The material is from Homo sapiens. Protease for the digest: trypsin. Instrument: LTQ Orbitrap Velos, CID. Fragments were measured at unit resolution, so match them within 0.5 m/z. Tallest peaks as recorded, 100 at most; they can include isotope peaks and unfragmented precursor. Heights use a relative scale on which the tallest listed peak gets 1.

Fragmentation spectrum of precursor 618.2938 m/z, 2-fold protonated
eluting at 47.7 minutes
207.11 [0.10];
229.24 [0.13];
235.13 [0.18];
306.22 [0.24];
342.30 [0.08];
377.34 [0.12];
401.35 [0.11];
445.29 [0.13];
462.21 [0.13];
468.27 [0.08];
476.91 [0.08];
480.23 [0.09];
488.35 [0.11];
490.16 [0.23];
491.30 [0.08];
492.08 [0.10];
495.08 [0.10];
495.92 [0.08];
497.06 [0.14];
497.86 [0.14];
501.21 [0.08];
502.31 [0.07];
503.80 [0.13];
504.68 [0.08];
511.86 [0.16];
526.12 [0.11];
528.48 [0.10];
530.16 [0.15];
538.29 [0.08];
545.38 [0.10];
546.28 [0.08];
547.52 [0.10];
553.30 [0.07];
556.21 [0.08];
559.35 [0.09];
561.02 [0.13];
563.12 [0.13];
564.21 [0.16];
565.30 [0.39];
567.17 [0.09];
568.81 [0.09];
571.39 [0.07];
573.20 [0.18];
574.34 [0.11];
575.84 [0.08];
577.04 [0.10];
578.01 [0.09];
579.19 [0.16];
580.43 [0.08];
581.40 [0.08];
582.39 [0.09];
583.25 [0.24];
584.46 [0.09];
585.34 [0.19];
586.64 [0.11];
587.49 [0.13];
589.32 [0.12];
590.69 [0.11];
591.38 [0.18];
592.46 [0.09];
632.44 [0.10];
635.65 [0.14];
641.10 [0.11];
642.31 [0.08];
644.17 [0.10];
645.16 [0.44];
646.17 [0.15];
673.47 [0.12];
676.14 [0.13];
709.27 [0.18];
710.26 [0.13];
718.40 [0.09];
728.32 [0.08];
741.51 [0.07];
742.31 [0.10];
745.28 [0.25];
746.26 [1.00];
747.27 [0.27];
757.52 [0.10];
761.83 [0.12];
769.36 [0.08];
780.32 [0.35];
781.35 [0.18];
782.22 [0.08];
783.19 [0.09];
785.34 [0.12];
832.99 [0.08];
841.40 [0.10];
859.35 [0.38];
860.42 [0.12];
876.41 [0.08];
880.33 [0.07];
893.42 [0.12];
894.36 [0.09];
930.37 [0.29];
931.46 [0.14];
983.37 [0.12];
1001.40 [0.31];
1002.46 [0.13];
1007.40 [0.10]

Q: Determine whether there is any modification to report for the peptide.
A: Yes, the following: a heavy SILAC label on R11.

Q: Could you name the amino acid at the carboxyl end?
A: Residue: arginine (R).

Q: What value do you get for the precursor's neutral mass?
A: 1234.573 Da, calculated as (m/z − 1.00728) × 2.

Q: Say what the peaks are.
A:
530.16	y4
645.16	y5 +D
746.26	y6 +T
859.35	y7 +L
930.37	y8 +A
1001.40	y9 +A
235.13	b2 +AY
306.22	b3 +A
490.16	b5 +AL
728.32	y6-H2O
983.37	y9-H2O
573.20	b6-H2O
207.11	a2
491.30	b5 M+1
646.17	y5 M+1
747.27	y6 M+1
860.42	y7 M+1
931.46	y8 M+1
1002.46	y9 M+1

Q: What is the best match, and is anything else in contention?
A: AYAALTDEESR(+10.01)
Est. probability: 99%

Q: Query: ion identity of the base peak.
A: The peak at m/z 746.26 is assigned to y6, which represents the last 6 residues (TDEESR), charge 1+.